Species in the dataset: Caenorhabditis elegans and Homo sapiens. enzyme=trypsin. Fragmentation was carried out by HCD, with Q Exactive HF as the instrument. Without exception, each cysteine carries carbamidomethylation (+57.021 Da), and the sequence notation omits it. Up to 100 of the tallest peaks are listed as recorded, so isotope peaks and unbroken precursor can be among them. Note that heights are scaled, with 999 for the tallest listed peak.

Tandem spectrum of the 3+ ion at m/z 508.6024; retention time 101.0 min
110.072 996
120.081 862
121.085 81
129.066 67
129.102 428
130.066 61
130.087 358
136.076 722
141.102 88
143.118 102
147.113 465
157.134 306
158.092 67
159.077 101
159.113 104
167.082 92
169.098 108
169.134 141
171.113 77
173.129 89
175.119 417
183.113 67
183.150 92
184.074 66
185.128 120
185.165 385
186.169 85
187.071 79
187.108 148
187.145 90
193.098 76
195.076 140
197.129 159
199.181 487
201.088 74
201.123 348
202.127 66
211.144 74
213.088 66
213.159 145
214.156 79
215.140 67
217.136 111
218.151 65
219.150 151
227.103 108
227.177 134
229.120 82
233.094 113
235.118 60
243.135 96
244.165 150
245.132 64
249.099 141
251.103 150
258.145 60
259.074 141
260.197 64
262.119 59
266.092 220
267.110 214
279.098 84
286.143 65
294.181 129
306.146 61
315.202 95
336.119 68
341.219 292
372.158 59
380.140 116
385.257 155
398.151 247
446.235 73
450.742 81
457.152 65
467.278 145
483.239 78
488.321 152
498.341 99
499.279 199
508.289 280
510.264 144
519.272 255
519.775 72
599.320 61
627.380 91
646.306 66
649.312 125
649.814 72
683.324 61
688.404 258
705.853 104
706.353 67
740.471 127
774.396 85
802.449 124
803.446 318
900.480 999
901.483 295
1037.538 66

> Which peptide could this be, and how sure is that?
ILMEHPDAESLIR
Conf.: 0.99

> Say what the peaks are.
110.072 imm. H, 158.092 y1-NH3, 175.119 y1, 199.181 a2, 227.177 b2, 380.140 int(MEH-H2O), 398.151 int(MEH), 450.742 y8^2+, 488.321 y4, 510.264 y9-H2O^2+, 519.272 y9^2+, 519.775 y9^2+ M+1, 649.312 y11^2+, 649.814 y11^2+ M+1, 688.404 y6, 705.853 y12^2+, 706.353 y12^2+ M+1, 900.480 y8, 901.483 y8 M+1, 1037.538 y9

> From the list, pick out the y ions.
y1, y4, y6, y8, y9, y11 and y12.

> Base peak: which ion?
m/z 900.480: y8, the last 8 residues (PDAESLIR), charge 1+.

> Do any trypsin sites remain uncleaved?
Missed cleavages: none.